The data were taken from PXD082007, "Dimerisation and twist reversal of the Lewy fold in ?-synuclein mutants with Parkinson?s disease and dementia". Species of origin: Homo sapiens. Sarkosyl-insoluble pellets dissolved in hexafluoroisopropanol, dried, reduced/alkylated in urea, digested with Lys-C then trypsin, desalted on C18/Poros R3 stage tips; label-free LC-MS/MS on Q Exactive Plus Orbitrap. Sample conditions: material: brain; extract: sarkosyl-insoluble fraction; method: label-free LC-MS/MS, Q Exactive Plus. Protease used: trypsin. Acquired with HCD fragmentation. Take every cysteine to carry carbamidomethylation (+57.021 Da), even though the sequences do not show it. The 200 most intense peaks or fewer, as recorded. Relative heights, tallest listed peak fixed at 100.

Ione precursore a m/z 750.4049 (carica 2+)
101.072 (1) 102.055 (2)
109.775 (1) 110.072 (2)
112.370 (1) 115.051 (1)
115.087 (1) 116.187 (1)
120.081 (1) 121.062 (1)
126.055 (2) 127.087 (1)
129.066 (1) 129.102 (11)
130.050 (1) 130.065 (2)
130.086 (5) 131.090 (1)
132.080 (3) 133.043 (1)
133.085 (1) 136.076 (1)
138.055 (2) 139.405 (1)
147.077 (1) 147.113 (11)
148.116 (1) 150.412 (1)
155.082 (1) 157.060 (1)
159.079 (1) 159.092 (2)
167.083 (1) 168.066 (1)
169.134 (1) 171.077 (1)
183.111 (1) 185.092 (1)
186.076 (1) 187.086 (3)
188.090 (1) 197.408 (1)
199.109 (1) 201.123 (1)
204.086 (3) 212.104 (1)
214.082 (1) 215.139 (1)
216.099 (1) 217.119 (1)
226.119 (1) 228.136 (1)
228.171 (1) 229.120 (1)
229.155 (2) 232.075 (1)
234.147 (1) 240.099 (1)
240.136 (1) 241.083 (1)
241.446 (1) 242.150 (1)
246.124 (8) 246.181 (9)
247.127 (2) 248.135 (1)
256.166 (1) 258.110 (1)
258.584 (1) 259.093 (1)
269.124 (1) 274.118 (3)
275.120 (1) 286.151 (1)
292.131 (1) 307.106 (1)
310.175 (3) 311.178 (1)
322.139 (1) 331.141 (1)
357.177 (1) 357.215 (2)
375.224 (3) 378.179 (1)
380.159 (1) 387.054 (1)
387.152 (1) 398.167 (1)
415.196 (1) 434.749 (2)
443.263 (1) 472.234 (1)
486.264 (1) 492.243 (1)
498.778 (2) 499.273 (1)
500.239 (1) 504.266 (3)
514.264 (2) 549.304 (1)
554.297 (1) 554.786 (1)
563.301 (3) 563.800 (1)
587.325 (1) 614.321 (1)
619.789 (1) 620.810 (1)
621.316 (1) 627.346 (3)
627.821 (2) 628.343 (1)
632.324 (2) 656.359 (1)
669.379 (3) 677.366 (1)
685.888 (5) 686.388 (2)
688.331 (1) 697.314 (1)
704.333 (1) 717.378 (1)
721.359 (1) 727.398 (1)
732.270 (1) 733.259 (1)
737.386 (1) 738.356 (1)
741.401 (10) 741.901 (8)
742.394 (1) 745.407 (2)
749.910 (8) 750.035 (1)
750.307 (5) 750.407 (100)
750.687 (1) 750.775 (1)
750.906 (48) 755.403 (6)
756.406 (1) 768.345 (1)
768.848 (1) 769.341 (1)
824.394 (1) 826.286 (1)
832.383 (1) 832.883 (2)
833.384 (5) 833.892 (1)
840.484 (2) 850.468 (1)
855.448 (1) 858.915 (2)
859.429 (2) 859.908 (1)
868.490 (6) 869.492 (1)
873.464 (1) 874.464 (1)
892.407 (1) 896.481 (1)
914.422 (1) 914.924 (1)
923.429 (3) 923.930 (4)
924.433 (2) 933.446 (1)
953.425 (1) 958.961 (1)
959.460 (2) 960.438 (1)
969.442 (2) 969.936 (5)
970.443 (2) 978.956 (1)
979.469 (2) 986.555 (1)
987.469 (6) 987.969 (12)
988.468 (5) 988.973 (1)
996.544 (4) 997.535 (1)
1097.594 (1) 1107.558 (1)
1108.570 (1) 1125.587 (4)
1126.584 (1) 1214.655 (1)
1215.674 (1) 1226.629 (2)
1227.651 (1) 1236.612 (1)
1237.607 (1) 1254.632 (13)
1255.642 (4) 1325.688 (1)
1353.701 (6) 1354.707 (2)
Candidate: EREVLQLQEEVK - secure
Modifications: none
Formula: C64H110N18O23
Mass error: -2.6 ppm
Explained intensity: 63%
Bonds covered: 11 of 11
Taxon: Homo sapiens
Observed mass: 1498.795 Da
Order taken from the database: none
Annotation:
immonium Q: 101.072
a1+: 102.055
y1-H2O+: 129.102
y1-NH3+: 130.086
y1-NH3+ 13C: 131.090
y1+: 147.113
y1+ 13C: 148.116
int. EV-CO: 201.123
y2-H2O+: 228.171
int. EV: 229.120
y2-NH3+: 229.155
int. QE-H2O: 240.099
int. EE-H2O: 241.083
int. LQ: 242.150
y2+: 246.181
int. QE: 258.110
int. EE: 259.093
b2-NH3+: 269.124
b2+: 286.151
y3-H2O+: 357.215
y3+: 375.224
int. QEE: 387.152
b3-NH3+: 398.167
b3+: 415.196
b7++: 434.749
a4+: 486.264
b8++: 498.778
y4+: 504.266
b4+: 514.264
b9-H2O++: 554.297
b9-NH3++: 554.786
b9++: 563.301
b9++ 13C: 563.800
y5-H2O+: 614.321
b5+: 627.346
b10++: 627.821
y5+: 632.324
y11++: 685.888
y11++ 13C: 686.388
y6-H2O+: 727.398
b6-H2O+: 737.386
parent-H2O++: 741.401
parent-H2O++ 13C: 741.901
y6+: 745.407
parent++: 750.407
parent++ 13C: 750.906
b6+: 755.403
b6+ 13C: 756.406
b7-H2O+: 850.468
y7-H2O+: 855.448
b7+: 868.490
b7+ 13C: 869.492
y7+: 873.464
y7+ 13C: 874.464
y8+: 986.555
b8+: 996.544
a9+: 1097.594
b9-NH3+: 1108.570
b9+: 1125.587
b9+ 13C: 1126.584
y10+: 1214.655
b10-H2O+: 1236.612
b10-H2O+ 13C: 1237.607
b10+: 1254.632
b10+ 13C: 1255.642
b11+: 1353.701
b11+ 13C: 1354.707